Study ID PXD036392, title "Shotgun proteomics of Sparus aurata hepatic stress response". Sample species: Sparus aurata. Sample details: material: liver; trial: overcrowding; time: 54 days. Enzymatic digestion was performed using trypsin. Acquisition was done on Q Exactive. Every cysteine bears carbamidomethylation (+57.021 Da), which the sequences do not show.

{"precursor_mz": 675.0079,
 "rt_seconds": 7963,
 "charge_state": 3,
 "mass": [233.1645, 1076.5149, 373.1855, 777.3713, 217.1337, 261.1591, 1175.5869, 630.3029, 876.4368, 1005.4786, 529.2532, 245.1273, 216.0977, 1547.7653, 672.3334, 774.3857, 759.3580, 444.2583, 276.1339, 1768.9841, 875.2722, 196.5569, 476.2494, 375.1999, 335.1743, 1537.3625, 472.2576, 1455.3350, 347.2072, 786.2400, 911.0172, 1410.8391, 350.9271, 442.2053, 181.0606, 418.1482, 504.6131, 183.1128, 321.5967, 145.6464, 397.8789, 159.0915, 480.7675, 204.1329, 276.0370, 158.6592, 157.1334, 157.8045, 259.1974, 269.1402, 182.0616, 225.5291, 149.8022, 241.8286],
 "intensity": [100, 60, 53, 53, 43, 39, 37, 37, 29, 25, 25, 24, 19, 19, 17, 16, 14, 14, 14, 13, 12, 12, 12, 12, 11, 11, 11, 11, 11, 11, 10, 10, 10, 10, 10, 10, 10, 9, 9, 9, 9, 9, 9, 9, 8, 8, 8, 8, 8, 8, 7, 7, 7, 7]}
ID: FLSQPFQVAEVFTGHMGK, 99%
Chemical formula: C94H139N23O25S | Error: -0.7 ppm | Matched intensity: 70% | Bond coverage: 11 of 17 | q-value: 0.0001 | Neutral mass: 2022.002 Da | Order not fixed by the main ion series: F1-L2, S3-Q4, P5-Q7, G14-H15, G17-K18
Fragment matches: 204.1329 y2 | 216.0977 internal SQ | 217.1337 internal PF-CO | 233.1645 a2 | 245.1273 internal PF | 261.1591 b2 | 276.1339 internal FQ | 335.1743 y3 | 373.1855 internal QPF | 375.1999 internal FQV | 472.2576 internal PFQV | 476.2494 b4 | 529.2532 y5 | 630.3029 y6 | 672.3334 internal PFQVAE | 759.3580 y7-H2O | 774.3857 y14++ | 777.3713 y7 | 876.4368 y8 | 1005.4786 y9 | 1076.5149 y10 | 1175.5869 y11 | 1547.7653 y14